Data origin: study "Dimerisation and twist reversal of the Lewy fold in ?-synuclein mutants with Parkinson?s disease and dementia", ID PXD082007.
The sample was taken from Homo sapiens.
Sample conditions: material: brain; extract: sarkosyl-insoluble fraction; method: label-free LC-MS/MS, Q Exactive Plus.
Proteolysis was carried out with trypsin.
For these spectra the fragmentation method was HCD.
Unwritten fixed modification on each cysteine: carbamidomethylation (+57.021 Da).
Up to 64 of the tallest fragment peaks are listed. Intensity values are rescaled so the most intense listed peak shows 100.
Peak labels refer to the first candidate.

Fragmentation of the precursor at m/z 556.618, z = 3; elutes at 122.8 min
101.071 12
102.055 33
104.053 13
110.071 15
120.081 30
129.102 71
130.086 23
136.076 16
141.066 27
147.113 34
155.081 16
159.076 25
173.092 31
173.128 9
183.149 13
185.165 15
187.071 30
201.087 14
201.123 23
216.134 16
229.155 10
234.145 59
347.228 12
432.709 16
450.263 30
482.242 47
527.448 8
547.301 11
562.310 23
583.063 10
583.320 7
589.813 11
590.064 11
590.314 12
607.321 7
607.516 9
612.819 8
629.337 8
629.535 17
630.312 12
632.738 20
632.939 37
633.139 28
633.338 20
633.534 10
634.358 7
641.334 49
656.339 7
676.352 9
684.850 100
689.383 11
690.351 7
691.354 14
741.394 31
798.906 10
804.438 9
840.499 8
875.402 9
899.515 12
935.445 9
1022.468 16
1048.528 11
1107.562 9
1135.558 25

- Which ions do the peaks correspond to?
  147.113 y1, 234.145 y2, 347.228 y3, 547.301 y10^2+, 612.819 y11^2+, 641.334 y12^2+, 684.850 y13^2+, 741.394 y14^2+, 798.906 y15^2+, 187.071 b2, 129.102 y1-18, 130.086 y1-17, 216.134 y2-18, 159.076 a2, 104.053 M immonium, 120.081 F immonium

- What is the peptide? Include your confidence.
  ADLSGMSGARDIFISK (99%)

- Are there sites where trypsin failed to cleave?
  Count: 1. Location: after R10.

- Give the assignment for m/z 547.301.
  Peak at m/z 547.301, assigned y10^2+: the last 10 residues (SGARDIFISK), charge 2+.

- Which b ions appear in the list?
  b2.

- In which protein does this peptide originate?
  Leukocyte elastase inhibitor (SERPINB1, P30740), residues 302 to 317.